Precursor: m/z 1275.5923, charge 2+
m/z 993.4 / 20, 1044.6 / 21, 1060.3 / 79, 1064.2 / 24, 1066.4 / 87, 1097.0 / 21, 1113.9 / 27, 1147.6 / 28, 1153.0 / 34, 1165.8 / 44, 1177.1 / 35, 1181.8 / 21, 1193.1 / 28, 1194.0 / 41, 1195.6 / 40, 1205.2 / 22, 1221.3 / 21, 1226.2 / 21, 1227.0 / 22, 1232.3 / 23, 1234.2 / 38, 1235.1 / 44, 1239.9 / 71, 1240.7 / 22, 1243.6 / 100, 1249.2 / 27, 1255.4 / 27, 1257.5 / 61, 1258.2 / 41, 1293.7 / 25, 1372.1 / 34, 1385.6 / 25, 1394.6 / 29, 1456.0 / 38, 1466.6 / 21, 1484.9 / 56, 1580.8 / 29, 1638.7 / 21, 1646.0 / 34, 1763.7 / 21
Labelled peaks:
1066.4  y9+
1165.8  y10+ +V
1293.7  y11+ +Q
1394.6  y12+ +T
1763.7  y16+
1060.3  y19++ +PEE
1239.9  y23++
1257.5  b13+
1385.6  b14+ +Q
1147.6  y10-H2O+
1466.6  b15-H2O+
Plausible peptides:
* AGDSTPEELANATQVQGDYM(+15.99)PIAR: strong
Modified residues: oxidation on M20
Chemical formula: C106H168N30O41S
Precursor error: -0.1 ppm
Matched intensity: 34%
Cleavages seen: 7 of 23
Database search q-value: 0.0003
Stretches of unproven order: G2-T5, P6-E8, L9-A12, Q16-R24

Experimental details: Only two runs are present: one labelled as a control and one labelled 'PDSSalt', probably a salt treatment or a different sample type. The digestion used trypsin. Fragmentation mode: CID. Fragment m/z values are accurate only to about 0.5.